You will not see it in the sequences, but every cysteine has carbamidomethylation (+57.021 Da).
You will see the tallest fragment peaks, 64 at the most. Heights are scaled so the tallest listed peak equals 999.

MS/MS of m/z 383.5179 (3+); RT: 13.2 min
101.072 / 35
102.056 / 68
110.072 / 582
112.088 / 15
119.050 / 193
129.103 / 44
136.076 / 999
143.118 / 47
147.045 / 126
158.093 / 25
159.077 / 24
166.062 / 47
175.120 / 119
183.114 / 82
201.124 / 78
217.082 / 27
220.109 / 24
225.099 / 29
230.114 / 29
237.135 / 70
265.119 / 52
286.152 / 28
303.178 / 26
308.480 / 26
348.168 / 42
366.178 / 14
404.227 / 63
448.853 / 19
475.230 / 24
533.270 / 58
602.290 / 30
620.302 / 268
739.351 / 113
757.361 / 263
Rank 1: YEVHSETQR 99%
Molecular formula: C48H73N15O18
Theoretical neutral mass: 1147.5258 Da
Mass error: +5.3 ppm
Explained intensity: 79%
Bonds covered: 6 of 8
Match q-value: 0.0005
Source protein: Laminin subunit alpha-5 (LAMA5, F7BXV9)
Measured neutral mass: 1147.532 Da
Fragment assignments: 175.120 y1; 303.178 y2; 404.227 y3; 533.270 y4; 620.302 y5; 757.361 y6; 158.093 y1-NH3; 286.152 y2-NH3; 602.290 y5-H2O; 739.351 y6-H2O; 217.082 internal SE; 225.099 internal HS; 230.114 internal TQ; 237.135 internal VH; 348.168 internal EVH-H2O; 366.178 internal EVH; 101.072 imm(Q); 102.056 imm(E); 110.072 imm(H); 112.088 imm(R-NH3); 136.076 imm(Y)

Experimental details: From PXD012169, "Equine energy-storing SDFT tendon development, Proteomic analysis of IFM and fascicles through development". Taxonomy: Equus caballus. Peptides were produced with trypsin as the protease. Instrument | Q Exactive.